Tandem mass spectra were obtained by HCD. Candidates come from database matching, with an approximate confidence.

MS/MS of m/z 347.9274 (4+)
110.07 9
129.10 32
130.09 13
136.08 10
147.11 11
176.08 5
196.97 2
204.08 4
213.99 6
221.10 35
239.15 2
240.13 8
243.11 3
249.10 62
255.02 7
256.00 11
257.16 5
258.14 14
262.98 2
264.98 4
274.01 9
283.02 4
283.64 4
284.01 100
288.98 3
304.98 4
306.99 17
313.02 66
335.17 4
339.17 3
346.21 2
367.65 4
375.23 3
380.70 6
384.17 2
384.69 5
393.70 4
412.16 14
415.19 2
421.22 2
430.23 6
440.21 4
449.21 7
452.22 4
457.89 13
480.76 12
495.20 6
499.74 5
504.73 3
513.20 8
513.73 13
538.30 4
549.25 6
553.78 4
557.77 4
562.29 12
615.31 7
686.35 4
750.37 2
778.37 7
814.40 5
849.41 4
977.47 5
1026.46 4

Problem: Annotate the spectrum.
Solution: y1 +K at 147.11, y3 +AQ at 346.21, y6++ +REE at 380.70, y7++ +V at 430.23, y8++ +T at 480.76, y9++ +Y at 562.29, b9++ at 557.77, y1-H2O at 129.10, y1-NH3 at 130.09, y2-H2O at 257.16, y2-NH3 at 258.14, y9-NH3++ at 553.78, b2-NH3 at 249.10, b3-NH3 at 412.16, b4-NH3 at 513.20, b6-NH3++ at 384.69, b7-NH3++ at 449.21, b8-NH3 at 1026.46, b8-NH3++ at 513.73, b9-NH3++ at 549.25, internal REE at 415.19, imm. H at 110.07, imm. Y at 136.08

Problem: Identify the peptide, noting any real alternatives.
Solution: QHYTVREEAQK
Probability correct: 99%

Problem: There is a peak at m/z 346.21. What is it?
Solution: The ion y3 gives the peak at m/z 346.21; it corresponds to the last 3 residues (AQK), charge 1+.